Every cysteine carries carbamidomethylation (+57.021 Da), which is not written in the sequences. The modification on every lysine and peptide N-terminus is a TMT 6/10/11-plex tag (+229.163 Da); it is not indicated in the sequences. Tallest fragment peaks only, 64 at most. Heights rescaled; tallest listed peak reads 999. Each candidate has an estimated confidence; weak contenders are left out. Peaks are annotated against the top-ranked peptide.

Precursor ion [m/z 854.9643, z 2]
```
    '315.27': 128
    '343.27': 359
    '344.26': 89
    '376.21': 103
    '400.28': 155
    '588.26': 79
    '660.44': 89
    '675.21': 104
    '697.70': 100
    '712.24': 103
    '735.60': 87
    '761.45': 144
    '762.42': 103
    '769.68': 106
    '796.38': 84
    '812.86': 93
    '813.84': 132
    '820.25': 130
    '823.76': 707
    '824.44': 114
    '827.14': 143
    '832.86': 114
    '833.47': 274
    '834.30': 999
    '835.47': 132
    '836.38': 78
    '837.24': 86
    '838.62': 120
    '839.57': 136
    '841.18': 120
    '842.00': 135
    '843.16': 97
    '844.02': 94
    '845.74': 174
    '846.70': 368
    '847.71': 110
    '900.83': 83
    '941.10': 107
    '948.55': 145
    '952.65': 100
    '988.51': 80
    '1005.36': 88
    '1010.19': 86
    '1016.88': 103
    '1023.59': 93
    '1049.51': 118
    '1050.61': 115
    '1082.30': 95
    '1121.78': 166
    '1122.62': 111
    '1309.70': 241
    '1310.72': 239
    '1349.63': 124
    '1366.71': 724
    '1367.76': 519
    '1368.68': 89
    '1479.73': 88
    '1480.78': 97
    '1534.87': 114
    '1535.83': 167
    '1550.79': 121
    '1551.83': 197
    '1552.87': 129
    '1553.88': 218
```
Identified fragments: y(5) 588.26, y(7) +FV 834.30, y(8) +N 948.55, y(9) +T 1049.51, y(11) +PY 1309.70, y(12) +G 1366.71, b(1) +I 343.27, b(2) +G 400.28, b(4) +PY 660.44, b(5) +T 761.45, b(8) +NFV 1121.78, b(12) 1534.87, y(12)-NH3 1349.63, a(1) 315.27, y(7) 13C 835.47, b(8) 13C 1122.62, y(11) 13C 1310.72, y(12) 13C 1367.76
First choice: IGPYTNFVNIGER (very high)
Modifications: only the fixed ones
Molecular formula: C75[13C]4H122N19[15N]O22
Precursor mass error: -0.4 ppm
Share of listed intensity explained: 43%
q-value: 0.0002
Protein match: Methionine synthase (MTR, Q99707)
Protein's organism: Homo sapiens
Observed mass: 1707.914 Da
Order not shown by the fragments: P3-Y4, F7-V8, N9-E12

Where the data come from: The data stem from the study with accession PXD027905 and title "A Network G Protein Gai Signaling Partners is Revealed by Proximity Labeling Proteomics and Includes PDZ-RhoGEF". Species sampled: Homo sapiens. Reduction with DTT, chloroacetamide alkylation, trypsin digestion, C18 desalting, TMT10plex labeling, pooled, high-pH reversed-phase fractionation into 8 fractions; nano-LC C18 50 cm, Orbitrap Fusion, multinotch SPS-MS3 quantitation. Peptides were generated by digestion with trypsin. Peptides were fragmented with CID and the spectra were recorded on Orbitrap Fusion. Expect fragment mass errors of up to 0.5 m/z.